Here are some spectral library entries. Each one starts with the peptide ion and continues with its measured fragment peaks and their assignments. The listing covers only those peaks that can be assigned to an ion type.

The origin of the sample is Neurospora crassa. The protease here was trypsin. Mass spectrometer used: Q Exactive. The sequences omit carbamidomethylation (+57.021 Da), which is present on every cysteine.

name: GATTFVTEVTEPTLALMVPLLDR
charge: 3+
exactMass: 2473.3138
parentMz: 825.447
mz_values: [101.071,120.081,171.113,173.129,175.119,181.097,183.113,183.149,185.128,199.108,201.123,211.144,212.103,215.139,217.136,229.118,230.113,245.130,307.187,310.212,312.155,313.151,330.165,383.228,403.233,460.217,478.230,559.287,577.293,596.341,613.367,660.332,712.436,789.378,843.476,956.561,1027.598,1118.532,1338.786]
intensity_values: [8,26,10,36,44,14,8,13,6,8,29,25,9,6,7,6,7,8,9,9,8,16,9,9,9,11,6,11,7,12,100,6,47,8,61,35,30,6,10]
annotation: ["a2","immonium F","internal PT-CO","internal VT-CO","y1","internal PT-H2O","internal VT-H2O","internal PL-CO","internal LA","internal PT","internal VT","internal PL","b3-H2O","internal TL","internal LM-CO","internal EV","b3","internal LM","y5++","internal VPL","internal VTE-H2O","b4-H2O","internal VTE","internal PTLA","y3","b5-H2O","b5","b6-H2O","b6","y5-NH3","y5","b7-H2O","y6","b8-H2O","y7","y8","y9","b11-H2O","y12"]
Confidence in the match: very high, 99%